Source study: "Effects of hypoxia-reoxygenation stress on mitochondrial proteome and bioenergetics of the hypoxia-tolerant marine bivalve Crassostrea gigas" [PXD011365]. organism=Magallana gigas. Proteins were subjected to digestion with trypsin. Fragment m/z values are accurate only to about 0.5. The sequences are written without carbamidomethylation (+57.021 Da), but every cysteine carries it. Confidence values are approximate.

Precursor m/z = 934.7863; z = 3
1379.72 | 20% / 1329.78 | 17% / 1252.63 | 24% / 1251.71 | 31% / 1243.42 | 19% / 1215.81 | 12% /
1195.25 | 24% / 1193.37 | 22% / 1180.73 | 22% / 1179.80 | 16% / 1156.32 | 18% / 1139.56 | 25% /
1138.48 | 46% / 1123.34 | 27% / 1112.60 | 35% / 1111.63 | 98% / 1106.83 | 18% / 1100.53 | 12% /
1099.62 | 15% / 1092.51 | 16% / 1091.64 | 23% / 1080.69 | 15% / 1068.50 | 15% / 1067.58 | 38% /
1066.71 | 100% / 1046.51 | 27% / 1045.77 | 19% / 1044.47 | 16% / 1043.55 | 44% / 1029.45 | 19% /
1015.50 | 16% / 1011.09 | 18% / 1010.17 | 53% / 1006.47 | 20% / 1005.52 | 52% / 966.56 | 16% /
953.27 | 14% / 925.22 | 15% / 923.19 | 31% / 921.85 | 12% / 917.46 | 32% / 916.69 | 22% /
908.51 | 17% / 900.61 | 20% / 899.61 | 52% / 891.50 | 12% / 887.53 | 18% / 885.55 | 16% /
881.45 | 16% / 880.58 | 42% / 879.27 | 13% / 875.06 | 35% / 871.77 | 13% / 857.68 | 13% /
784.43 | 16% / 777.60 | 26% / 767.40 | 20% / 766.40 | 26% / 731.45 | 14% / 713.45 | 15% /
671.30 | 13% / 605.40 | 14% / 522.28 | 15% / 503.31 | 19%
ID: AADDANILNGVYSHEVQPLIEN[+0.9840]GYAK
Est. probability: 0.80
Other possibilities: none close
Observed mass: 2801.337 Da
Peak annotations:
* 908.51 = y8
* 1005.52 = y9
* 503.31 = y9++
* 875.06 = y15++
* 953.27 = y17++
* 1010.17 = y18++
* 1066.71 = y19++
* 1123.34 = y20++
* 1215.81 = y22++
* 671.30 = b7
* 784.43 = b8
* 899.61 = b17++
* 766.40 = b8-H2O
* 1006.47 = y9 isotope